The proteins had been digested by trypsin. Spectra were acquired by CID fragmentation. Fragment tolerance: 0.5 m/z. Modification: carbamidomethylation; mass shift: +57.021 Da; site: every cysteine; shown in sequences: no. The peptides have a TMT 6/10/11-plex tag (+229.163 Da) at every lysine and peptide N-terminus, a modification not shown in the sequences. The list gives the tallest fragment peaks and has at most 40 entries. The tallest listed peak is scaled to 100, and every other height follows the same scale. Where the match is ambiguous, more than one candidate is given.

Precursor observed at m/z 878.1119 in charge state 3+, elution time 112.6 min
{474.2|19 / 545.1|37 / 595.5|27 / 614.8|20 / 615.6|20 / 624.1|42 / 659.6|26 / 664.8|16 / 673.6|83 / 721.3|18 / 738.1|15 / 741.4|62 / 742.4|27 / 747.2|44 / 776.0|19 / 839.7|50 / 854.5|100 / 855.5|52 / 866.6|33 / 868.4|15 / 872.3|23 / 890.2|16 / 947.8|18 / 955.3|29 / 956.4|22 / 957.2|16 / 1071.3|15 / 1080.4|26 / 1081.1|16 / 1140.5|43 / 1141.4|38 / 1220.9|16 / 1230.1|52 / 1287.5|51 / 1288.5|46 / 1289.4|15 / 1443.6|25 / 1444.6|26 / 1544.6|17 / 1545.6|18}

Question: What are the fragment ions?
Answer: y4 at 474.2; y6 +SC at 721.3; y7 +F at 868.4; y8 +S at 955.3; y10 +GQ at 1140.5; y11 +F at 1287.5; y13 +GV at 1443.6; y14 +T at 1544.6; y16++ +PH at 890.2; b5 at 741.4; b6 +L at 854.5; b8++ +PH at 545.1; b9++ +T at 595.5; b10++ +G at 624.1; b11++ +V at 673.6; b12++ +F at 747.2; b14++ +GQ at 839.7; b18++ at 1080.4; b12-H2O++ at 738.1; b11-NH3++ or b11-H2O++ at 664.8; p-H2O+++ at 872.3; b5 isotope at 742.4; b6 isotope at 855.5; y8 isotope at 956.4; y10 isotope at 1141.4; y11 isotope at 1288.5; y13 isotope at 1444.6; y14 isotope at 1545.6

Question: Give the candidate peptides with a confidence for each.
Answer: LQAAQLPHTGVFGQSFSCPSDR
Confidence in the match: 99%